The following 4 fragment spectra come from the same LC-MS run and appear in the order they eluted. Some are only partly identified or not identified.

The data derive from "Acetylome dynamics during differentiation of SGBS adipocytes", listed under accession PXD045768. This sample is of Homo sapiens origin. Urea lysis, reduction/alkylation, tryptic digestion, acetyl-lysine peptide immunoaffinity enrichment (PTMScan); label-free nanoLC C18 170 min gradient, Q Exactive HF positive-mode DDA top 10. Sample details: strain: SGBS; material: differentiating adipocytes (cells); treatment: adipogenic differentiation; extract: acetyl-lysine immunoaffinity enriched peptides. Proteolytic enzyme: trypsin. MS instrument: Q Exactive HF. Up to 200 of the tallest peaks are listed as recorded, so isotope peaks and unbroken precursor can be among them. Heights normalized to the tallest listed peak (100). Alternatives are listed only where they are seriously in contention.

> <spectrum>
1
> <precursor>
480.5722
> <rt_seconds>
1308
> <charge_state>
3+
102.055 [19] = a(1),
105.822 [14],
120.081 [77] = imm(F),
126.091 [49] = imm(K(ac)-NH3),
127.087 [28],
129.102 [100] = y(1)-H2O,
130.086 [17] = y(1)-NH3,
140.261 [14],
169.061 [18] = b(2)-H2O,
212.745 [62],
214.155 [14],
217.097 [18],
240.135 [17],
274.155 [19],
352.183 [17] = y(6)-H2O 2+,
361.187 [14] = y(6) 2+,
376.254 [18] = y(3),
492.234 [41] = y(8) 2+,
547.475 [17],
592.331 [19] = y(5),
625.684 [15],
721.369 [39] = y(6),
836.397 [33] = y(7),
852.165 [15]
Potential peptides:
#1 EGVK(+42.01)FDESEKTK picked at isotope +1 (prob. 0.80)
#2 something else (prob. 0.20)

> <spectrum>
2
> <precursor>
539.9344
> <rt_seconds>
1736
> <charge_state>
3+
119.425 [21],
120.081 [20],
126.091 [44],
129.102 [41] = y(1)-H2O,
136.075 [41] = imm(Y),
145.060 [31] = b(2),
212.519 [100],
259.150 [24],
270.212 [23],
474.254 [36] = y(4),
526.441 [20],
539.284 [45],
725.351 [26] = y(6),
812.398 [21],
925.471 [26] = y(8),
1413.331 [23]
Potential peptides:
#1 SGNYATVISHNPETK (prob. 0.90)

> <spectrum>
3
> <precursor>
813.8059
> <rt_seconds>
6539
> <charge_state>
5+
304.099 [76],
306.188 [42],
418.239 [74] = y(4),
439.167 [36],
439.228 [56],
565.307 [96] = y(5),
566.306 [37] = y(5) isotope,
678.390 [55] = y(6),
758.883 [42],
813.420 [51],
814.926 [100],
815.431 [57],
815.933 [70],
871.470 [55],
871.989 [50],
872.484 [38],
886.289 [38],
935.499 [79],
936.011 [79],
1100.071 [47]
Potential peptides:
#1 AK(+42.01)NPWPNVDAHSGVLLQYYGMTEMNYYTVLFGVSR picked at isotope +2 (prob. 0.45)
#2 something else (prob. 0.55)

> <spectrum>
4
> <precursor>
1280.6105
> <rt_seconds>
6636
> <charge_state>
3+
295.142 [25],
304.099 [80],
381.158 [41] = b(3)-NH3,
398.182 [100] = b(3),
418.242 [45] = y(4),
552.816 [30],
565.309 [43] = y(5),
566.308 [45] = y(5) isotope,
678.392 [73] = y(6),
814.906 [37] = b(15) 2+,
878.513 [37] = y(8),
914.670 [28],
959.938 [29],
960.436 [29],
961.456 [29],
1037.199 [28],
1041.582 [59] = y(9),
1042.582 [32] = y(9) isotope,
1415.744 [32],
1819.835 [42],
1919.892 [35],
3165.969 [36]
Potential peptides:
#1 NPWPNVDAHSGVLLQYYGMTEM(+15.99)NYYTVLFGVSR picked at isotope +2 (prob. 0.35)
#2 NPWPNVDAHSGVLLQYYGM(+15.99)TEMNYYTVLFGVSR picked at isotope +2 (prob. 0.20)
#3 something else (prob. 0.45)